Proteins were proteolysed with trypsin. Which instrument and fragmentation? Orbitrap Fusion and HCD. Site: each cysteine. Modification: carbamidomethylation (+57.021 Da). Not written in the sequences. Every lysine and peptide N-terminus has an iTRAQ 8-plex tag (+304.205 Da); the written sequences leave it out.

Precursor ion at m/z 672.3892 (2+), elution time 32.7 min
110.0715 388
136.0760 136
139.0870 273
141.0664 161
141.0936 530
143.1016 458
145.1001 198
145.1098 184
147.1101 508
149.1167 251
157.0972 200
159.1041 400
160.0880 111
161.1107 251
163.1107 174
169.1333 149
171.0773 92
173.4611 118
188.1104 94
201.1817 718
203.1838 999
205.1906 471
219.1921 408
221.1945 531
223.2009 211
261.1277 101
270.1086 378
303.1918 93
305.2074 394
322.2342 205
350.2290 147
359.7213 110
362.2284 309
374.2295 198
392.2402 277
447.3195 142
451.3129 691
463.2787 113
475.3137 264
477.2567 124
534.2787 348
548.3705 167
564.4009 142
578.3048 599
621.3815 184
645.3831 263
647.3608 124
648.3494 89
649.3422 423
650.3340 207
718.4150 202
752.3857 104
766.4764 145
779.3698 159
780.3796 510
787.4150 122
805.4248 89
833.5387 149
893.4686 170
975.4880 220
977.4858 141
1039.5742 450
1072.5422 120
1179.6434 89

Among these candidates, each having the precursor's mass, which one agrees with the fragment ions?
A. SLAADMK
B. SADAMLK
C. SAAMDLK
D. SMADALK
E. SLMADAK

Which one? B, SADAMLK.

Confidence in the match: 99%
Fragment assignments:
y1: 451.3129
b3: 578.3048
b5: 780.3796
b4: 649.3422
b1: 392.2402
b6: 893.4686
y4: 766.4764
y2: 564.4009
b2: 463.2787
a5: 752.3857